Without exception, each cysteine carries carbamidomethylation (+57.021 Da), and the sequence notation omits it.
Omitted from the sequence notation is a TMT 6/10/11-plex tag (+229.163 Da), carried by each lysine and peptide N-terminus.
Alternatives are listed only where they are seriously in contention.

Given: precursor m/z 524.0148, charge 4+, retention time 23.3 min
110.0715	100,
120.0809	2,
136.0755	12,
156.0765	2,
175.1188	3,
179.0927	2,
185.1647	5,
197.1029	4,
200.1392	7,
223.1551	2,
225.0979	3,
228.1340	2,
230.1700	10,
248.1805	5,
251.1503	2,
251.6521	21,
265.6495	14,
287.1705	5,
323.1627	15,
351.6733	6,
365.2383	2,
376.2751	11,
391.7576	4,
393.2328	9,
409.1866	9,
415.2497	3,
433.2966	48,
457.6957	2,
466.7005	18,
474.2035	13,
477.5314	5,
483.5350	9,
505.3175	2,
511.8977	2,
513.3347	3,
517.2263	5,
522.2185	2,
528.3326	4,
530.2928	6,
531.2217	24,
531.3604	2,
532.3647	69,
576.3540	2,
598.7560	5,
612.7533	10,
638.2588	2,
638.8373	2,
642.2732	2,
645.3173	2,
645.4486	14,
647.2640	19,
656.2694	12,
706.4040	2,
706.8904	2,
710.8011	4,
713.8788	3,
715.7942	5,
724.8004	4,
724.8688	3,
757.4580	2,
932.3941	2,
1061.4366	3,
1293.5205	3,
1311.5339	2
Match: YHDGDDEYSHIVGK
Certainty: 0.99
Modifications: only the fixed ones; Formula: C87[13C]8H139N21[15N]2O30; Calculated monoisotopic mass: 2092.0267 Da; Mass error: +1.6 ppm; Cleavages seen: 13 of 13; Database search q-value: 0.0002; Order not fixed by the main ion series: none
Ions assigned: y1 at 376.2751; y2 at 433.2966; y3 at 532.3647; y4 at 645.4486; y5²⁺ at 391.7576; y9²⁺ at 638.8373; y11²⁺ at 724.8688; b1 at 393.2328; b2 at 530.2928; b2²⁺ at 265.6495; b3 at 645.3173; b3²⁺ at 323.1627; b4²⁺ at 351.6733; b5²⁺ at 409.1866; b6 at 932.3941; b6²⁺ at 466.7005; b7 at 1061.4366; b7²⁺ at 531.2217; b8²⁺ at 612.7533; b9 at 1311.5339; b9²⁺ at 656.2694; b10²⁺ at 724.8004; b10³⁺ at 483.5350; b6-H2O²⁺ at 457.6957; b7-H2O²⁺ at 522.2185; b9-H2O at 1293.5205; b9-H2O²⁺ at 647.2640; b10-H2O²⁺ at 715.7942; a1 at 365.2383; internal SH-CO at 197.1029; internal HI-CO at 223.1551; internal SH at 225.0979; internal HI at 251.1503; imm H at 110.0715; imm Y at 136.0755; cleaved tag at 230.1700

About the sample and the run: Taxonomy: Oceanidesulfovibrio marinus. Protein cleavage by trypsin. Acquired on Q Exactive Plus with HCD.